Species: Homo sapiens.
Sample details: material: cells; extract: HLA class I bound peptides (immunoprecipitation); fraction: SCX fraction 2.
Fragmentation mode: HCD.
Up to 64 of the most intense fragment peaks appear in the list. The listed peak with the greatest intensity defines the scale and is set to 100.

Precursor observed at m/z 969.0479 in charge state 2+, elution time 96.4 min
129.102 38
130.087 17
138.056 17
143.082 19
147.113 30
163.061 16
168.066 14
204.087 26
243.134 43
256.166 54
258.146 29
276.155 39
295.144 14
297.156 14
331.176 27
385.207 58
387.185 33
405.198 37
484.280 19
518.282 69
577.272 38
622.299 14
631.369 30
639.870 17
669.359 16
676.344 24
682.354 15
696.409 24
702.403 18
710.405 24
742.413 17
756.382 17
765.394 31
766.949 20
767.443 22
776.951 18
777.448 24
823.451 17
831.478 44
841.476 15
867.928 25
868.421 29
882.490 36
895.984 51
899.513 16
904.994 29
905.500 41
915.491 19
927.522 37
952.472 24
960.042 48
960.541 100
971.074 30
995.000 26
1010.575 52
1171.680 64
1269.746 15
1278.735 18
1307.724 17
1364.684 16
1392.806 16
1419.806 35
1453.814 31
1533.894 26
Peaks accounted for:
* 129.102 = y1-H2O
* 130.087 = y1-NH3
* 143.082 = b2
* 147.113 = y1
* 243.134 = IE internal
* 256.166 = b3
* 258.146 = y2-H2O
* 276.155 = y2
* 297.156 = PQA internal
* 385.207 = b4
* 387.185 = y3-H2O
* 405.198 = y3
* 484.280 = b5
* 518.282 = y4
* 631.369 = y5
* 669.359 = b7
* 702.403 = y6
* 710.405 = b14^2
* 766.949 = b15^2
* 776.951 = y14^2
* 777.448 = y14^2 13C
* 831.478 = b16^2
* 841.476 = y15^2
* 882.490 = b9
* 895.984 = b17^2
* 927.522 = y8
* 960.042 = p-H2O^2
* 960.541 = p-NH3^2
* 1010.575 = b10
* 1419.806 = b14
* 1453.814 = y13
Peptide: AAIEVNAGRKPQAILEEK, 99%
Molecular formula: C84H145N25O27 | Monoisotopic mass: 1936.0742 Da | Share of listed intensity explained: 59% | Protein: Actin filament-associated protein 1 (AFAP1, Q8N556) | Residues: 597-614 | Organism: Homo sapiens | Order not shown by the fragments: N6-A7, G8-R9, P11-Q12